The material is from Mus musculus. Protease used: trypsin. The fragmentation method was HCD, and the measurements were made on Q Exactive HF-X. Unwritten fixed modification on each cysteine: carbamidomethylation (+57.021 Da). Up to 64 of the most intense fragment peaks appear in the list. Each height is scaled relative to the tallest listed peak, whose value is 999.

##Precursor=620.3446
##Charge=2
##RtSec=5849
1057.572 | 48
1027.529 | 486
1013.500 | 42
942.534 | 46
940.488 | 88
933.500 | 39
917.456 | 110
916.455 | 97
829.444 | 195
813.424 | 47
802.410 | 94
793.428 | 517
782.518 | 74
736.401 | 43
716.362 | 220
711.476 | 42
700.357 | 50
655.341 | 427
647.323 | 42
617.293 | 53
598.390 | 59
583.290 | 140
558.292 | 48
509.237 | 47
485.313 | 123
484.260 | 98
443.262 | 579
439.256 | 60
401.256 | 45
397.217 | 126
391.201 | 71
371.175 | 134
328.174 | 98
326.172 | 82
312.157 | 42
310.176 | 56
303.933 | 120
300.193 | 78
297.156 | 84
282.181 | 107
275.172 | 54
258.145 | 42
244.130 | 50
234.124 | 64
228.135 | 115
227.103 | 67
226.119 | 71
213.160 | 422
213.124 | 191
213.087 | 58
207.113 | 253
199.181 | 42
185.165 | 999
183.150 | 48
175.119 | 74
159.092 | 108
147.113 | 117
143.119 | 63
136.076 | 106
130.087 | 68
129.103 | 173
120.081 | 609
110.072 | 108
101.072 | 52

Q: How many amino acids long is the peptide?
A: 10 residues.

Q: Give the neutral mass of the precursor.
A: Evaluating 2 × (m/z − 1.00728) gives 1238.675 Da.

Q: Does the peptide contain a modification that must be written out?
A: No modifications to list.

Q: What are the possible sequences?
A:
1) LVSFPICIYK | very strong

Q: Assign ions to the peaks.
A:
120.08 → immonium F
129.10 → y1-H2O
130.09 → y1-NH3
136.08 → immonium Y
147.11 → y1
185.17 → a2
213.16 → b2
282.18 → b3-H2O
300.19 → b3
310.18 → y2
371.18 → int PIC
397.22 → y6++
484.26 → int PICI
583.29 → y4
647.32 → int PICIY
793.43 → y6
940.49 → y7
1027.53 → y8
Probable co-eluting peptide: DKFPEVIINFPDPAQK, charge 3, m/z 620.00; its peaks: b2 244.13, y2 275.17, b3 391.20, y4 443.26, y5 558.29, b5 617.29, y6 655.34, b6 716.36, y7 802.41, b7 829.44, y8 916.46, b8 942.53